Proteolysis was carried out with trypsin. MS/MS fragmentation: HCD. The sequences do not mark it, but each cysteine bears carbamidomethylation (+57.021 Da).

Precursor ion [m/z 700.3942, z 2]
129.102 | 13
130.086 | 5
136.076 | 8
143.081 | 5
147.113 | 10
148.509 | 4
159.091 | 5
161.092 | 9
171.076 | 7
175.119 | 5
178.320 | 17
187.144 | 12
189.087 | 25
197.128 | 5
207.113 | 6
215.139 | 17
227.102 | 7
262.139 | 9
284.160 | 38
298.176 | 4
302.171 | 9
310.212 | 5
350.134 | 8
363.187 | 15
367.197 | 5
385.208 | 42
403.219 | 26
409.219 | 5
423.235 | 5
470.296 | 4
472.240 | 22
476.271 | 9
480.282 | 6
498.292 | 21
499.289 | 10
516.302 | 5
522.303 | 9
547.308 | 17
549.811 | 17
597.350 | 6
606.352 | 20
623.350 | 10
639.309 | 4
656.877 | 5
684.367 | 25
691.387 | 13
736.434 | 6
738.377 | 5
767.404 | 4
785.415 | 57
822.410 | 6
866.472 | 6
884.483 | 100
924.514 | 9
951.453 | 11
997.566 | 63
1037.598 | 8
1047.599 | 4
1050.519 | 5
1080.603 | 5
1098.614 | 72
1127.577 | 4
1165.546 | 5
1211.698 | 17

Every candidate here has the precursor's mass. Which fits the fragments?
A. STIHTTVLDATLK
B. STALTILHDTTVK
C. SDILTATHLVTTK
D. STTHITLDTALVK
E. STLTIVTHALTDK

E
Matched b and y ion counts: 9 for A, 5 for B, 2 for C, 5 for D and 21 for E.

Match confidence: 0.99
Peak labels:
129.102 → y1-H2O
130.086 → y1-NH3
147.113 → y1
161.092 → a2
171.076 → b2-H2O
187.144 → internal TL-CO
189.087 → b2
197.128 → internal TL-H2O
215.139 → internal TL
262.139 → y2
284.160 → b3-H2O
302.171 → b3
363.187 → y3
385.208 → b4-H2O
403.219 → b4
409.219 → internal VTHA
423.235 → internal THAL
476.271 → y4
498.292 → b5-H2O
499.289 → y9++
516.302 → b5
547.308 → y5
549.811 → y10++
606.352 → y11++
656.877 → y12++
684.367 → y6
691.387 → p-H2O++
767.404 → y7-H2O
785.415 → y7
866.472 → y8-H2O
884.483 → y8
924.514 → b9
997.566 → y9
1037.598 → b10
1080.603 → y10-H2O
1098.614 → y10
1211.698 → y11